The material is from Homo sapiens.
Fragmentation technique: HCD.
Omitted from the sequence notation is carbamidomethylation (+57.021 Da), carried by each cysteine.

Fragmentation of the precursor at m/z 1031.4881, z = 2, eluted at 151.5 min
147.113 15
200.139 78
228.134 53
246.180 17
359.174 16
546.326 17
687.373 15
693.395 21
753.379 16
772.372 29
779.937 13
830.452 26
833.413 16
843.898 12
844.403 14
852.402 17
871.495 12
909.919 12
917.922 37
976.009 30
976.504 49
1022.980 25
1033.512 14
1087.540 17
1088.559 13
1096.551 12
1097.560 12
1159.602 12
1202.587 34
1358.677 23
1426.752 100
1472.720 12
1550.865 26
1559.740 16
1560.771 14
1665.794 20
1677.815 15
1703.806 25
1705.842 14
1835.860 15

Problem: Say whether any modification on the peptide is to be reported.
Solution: No, nothing to report.

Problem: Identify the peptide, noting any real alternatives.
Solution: NIMGSSNGVDQEHFSNVVK, secure, 99%

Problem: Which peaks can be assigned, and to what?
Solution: y1 147.113 | y2 246.180 | y5 546.326 | y6 693.395 | y7 830.452 | y9 1087.540 | y10 1202.587 | y12 1358.677 | y13 1472.720 | y14 1559.740 | y16 1703.806 | y16++ 852.402 | y17++ 917.922 | b2 228.134 | b3 359.174 | y16-NH3++ 843.898 | a2 200.139 | parent-NH3++ 1022.980 | y16-NH3++ isotope 844.403

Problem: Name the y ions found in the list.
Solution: y1, y2, y5, y6, y7, y9, y10, y12, y13, y14, y16 and y17.

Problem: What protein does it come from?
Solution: Tropomodulin-3 (TMOD3, Q9NYL9), residues 151 to 169.